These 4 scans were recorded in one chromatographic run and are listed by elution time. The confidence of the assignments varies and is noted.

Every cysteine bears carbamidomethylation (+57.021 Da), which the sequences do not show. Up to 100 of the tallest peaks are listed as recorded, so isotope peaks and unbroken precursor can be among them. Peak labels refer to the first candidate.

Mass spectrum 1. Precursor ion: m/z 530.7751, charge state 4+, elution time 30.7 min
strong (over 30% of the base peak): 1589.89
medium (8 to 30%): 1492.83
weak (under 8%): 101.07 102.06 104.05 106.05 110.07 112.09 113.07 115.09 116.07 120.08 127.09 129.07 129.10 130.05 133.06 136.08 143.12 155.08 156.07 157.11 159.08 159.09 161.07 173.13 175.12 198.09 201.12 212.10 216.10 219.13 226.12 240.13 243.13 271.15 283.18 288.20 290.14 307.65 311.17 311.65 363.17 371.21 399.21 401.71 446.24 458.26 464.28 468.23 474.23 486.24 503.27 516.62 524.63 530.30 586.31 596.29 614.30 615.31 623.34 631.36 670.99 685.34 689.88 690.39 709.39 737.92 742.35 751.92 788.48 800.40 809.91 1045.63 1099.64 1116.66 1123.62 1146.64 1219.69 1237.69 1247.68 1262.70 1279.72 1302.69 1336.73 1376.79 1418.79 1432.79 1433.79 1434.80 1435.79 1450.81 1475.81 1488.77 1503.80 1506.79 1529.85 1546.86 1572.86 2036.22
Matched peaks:
y1: 106.05
y2: 219.13
y10: 1146.64
y11: 1247.68
y12++: 689.88
y14: 1506.79
b2: 271.15
b4: 399.21
b5: 486.24
b6: 614.30
b6++: 307.65
b7: 685.34
b8: 742.35
y2-H2O: 201.12
y14-H2O: 1488.77
b3-NH3++: 156.07
b5-H2O: 468.23
b6-H2O: 596.29
b8-NH3++: 363.17
a4: 371.21
immonium Q: 101.07
immonium M: 104.05
immonium R-NH3: 112.09
immonium Y: 136.08
Possible identities:
1. NRGASQAGMTGYGRPRQIIS, tentative, 60%
Observed mass: 2119.071 Da

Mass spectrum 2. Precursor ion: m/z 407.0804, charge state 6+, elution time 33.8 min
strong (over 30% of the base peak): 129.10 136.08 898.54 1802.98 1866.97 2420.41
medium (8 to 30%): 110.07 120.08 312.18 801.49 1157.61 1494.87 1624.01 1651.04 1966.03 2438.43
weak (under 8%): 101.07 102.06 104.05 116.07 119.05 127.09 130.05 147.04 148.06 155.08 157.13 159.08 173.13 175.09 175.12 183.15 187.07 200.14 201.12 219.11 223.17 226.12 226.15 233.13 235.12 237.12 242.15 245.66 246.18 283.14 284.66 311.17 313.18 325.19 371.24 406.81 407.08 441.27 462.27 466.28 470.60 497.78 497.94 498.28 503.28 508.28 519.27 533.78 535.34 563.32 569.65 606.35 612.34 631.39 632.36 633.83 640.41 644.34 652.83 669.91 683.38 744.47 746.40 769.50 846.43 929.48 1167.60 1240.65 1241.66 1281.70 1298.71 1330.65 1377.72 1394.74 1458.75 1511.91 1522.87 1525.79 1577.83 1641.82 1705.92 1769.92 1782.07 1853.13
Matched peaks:
y1: 148.06
y5: 631.39
y6: 744.47
y7: 801.49
y8: 898.54
y12++: 669.91
y15: 1651.04
y16: 1782.07
y17: 1853.13
b12: 1298.71
y1-H2O: 130.05
y8-NH3++: 441.27
b2-NH3: 226.12
b3-NH3: 325.19
b5-NH3++: 284.66
b12-NH3: 1281.70
b14-NH3: 1522.87
precursor^6: 407.08
immonium Q: 101.07
immonium E: 102.06
immonium M: 104.05
Possible identities:
1. KNVKDAMAKIQAKIPGLKRKAE, fairly confident, 90%
Formula: C107H193N33O29S
Precursor error: +1.0 ppm
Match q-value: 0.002
Observed mass: 2436.439 Da
Stretches of unproven order: K1-D5, A8-I10, Q11-A12, K13-I14, K18-A21

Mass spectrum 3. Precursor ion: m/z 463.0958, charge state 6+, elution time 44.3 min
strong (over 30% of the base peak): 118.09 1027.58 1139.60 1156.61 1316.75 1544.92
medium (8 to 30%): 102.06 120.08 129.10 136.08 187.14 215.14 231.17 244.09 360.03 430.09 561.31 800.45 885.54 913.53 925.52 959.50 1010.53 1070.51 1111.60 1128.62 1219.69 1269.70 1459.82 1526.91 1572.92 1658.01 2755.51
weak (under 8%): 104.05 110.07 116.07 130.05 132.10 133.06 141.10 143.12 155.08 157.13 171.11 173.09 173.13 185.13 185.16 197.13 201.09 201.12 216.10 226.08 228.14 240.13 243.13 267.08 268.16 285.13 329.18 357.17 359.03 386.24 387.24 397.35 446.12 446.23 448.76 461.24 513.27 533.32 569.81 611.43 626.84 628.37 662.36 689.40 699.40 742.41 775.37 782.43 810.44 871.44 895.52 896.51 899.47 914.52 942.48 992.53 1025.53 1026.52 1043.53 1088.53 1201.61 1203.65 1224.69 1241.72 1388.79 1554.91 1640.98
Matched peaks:
y6: 775.37
y8: 959.50
y9: 1088.53
y10: 1201.61
b5: 561.31
b6: 689.40
b13: 1459.82
b14: 1572.92
y2-H2O: 244.09
y9-H2O: 1070.51
b14-H2O: 1554.91
a5: 533.32
a14: 1544.92
immonium E: 102.06
immonium H: 110.07
immonium F: 120.08
immonium Y: 136.08
Possible identities:
1. RAYGLKSGLKKQELLEALTKHFQD, fairly confident, 90%
Formula: C125H205N35O36
Precursor error: +0.9 ppm
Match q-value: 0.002
Observed mass: 2772.531 Da
Stretches of unproven order: R1-L5, S7-E13, A17-L18, T19-D24

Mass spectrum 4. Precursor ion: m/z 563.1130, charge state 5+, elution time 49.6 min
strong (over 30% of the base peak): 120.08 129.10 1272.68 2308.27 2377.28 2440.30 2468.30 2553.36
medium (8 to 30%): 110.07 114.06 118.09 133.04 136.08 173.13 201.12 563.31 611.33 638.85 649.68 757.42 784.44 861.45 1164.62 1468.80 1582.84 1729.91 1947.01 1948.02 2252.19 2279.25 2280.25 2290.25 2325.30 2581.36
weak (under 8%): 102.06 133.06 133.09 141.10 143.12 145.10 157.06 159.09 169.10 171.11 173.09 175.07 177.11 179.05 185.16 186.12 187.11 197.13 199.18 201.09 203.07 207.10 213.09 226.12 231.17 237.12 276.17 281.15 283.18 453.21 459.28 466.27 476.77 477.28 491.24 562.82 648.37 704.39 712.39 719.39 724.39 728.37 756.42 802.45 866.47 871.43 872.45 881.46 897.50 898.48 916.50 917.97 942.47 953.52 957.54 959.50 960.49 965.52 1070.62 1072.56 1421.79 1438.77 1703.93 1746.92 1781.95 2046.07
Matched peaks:
y1: 118.09
y2: 231.17
y6: 728.37
b2: 203.07
b4: 453.21
b11: 1272.68
b13: 1468.80
b14: 1582.84
b15: 1729.91
b20: 2308.27
b21: 2468.30
b22: 2581.36
b20-H2O: 2290.25
a2: 175.07
a20: 2280.25
a21: 2440.30
immonium H: 110.07
immonium F: 120.08
immonium C(cam): 133.04
Possible identities:
1. SDLHAHKLRVDPVNFKLLSHCLLV, fairly confident, 90%
Formula: C127H207N37O33S
Precursor error: -3.3 ppm
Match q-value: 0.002
Observed mass: 2810.529 Da
Stretches of unproven order: S1-D2, L3-H4, A5-D11, P12-V13, K16-L18, S19-H20

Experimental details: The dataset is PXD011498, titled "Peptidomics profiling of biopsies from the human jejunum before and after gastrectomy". The origin of the sample is Homo sapiens. The study asks whether the peptide hormone content of the human jejunum changes after total gastrectomy, which could explain the raised plasma GLP-1 and PYY seen after surgery. Jejunal biopsies taken at surgery were compared with endoscopic biopsies from the same site after surgery, using intact-peptide LC-MS/MS. Biopsies were homogenised in 6 M guanidine HCl, proteins were precipitated with 80% acetonitrile, and peptides were cleaned by HLB micro-elution SPE, then reduced and alkylated. Nano/normal-flow LC-MS/MS ran on a Q Exactive Plus with data-dependent acquisition; peptides were identified in Peaks. Sample details: material: jejunum biopsy tissue; extract: peptides, guanidine HCl homogenate, acetonitrile precipitation, HLB solid phase extraction, reduced and alkylated. The analysis was done without digesting the sample with a protease.